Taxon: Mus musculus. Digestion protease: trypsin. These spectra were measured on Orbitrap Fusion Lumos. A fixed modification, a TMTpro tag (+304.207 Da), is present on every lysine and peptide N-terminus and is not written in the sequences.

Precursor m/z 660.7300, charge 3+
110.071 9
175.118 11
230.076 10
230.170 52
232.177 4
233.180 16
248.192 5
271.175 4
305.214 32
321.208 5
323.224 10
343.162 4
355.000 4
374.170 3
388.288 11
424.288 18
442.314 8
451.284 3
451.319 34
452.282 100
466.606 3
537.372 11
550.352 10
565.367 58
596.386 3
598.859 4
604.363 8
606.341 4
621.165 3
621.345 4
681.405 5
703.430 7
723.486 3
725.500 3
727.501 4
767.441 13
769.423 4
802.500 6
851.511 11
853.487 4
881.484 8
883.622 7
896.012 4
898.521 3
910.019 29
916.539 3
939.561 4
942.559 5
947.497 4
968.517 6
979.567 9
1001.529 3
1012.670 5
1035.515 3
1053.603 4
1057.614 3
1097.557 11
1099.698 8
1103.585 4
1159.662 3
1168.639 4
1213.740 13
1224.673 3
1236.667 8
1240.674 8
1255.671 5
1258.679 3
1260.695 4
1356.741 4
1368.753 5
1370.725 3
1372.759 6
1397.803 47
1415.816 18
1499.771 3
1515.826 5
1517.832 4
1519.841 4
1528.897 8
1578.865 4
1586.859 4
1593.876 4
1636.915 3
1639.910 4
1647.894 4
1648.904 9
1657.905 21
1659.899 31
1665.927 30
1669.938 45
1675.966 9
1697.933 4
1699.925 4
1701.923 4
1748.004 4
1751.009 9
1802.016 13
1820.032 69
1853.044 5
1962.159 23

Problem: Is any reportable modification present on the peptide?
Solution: Yes, namely oxidation on W3.

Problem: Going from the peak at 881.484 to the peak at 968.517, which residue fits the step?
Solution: A residue mass of 87.032, that of serine (S), matches the observed gap of 87.033.

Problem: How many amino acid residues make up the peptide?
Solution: 8 residues.

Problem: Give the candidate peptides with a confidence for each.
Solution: FIW(+15.99)NSEKK
Estimated confidence: probable

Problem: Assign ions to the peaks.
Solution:
whole tag	305.214
a1	424.288
y2++	442.314
y1	451.319
b1	452.282
a2	537.372
y4++	550.352
b2	565.367
y5-NH3++	598.859
b3	767.441
a4	853.487
b4	881.484
y2	883.622
b5	968.517
y3	1012.670
b6	1097.557
y4	1099.698
y5	1213.740
y6-H2O	1397.803
y6	1415.816
y7	1528.897